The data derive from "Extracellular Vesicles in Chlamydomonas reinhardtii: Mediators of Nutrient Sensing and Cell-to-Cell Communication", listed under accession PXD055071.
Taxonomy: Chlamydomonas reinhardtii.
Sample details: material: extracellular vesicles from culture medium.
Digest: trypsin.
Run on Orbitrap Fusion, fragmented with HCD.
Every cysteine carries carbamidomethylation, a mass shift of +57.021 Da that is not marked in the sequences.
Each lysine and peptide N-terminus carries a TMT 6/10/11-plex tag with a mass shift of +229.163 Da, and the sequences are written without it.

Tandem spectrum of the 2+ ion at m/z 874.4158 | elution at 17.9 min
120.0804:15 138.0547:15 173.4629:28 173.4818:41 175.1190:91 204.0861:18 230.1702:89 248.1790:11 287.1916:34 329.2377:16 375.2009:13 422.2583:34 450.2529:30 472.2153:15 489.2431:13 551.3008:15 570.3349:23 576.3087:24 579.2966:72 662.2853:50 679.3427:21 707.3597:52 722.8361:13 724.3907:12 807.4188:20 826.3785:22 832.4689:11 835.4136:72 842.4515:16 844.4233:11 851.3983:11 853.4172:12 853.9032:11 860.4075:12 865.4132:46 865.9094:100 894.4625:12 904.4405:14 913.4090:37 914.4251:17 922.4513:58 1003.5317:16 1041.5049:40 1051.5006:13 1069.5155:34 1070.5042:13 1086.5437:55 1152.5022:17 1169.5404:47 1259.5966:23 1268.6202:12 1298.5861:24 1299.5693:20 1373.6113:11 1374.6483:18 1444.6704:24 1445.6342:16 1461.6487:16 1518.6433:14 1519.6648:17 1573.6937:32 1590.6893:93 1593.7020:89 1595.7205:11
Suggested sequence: GYEQQSFW[Trp->Kynurenin]NAER
Estimated confidence: strong, 90%
Chemical formula: C74[13C]4H111N20[15N]O25 | Calculated monoisotopic mass: 1746.8165 Da | Precursor error: +0.3 ppm | Bonds covered: 11 of 11 | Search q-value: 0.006 | Source protein: Uncharacterized protein (CHLRE_14g616700v5, A0A2K3CXM6) | Organism: Chlamydomonas reinhardtii | Residues whose order the peaks leave open: none
Assignments: 120.0804 = immonium F, 175.1190 = y1+, 230.1702 = tag ion, 287.1916 = b1+, 375.2009 = y3+, 422.2583 = a2+, 450.2529 = b2+, 472.2153 = y4-NH3+, 489.2431 = y4+, 551.3008 = a3+, 579.2966 = b3+, 662.2853 = y5-NH3+, 707.3597 = b4+, 807.4188 = a5+, 826.3785 = y6+, 835.4136 = b5+, 865.4132 = p-H2O++, 865.9094 = p-NH3++, 904.4405 = b6-H2O+, 913.4090 = y7+, 922.4513 = b6+, 1051.5006 = b7-H2O+, 1069.5155 = b7+, 1152.5022 = y9-NH3+, 1169.5404 = y9+, 1259.5966 = b8+, 1298.5861 = y10+, 1373.6113 = b9+, 1444.6704 = b10+, 1461.6487 = y11+, 1573.6937 = b11+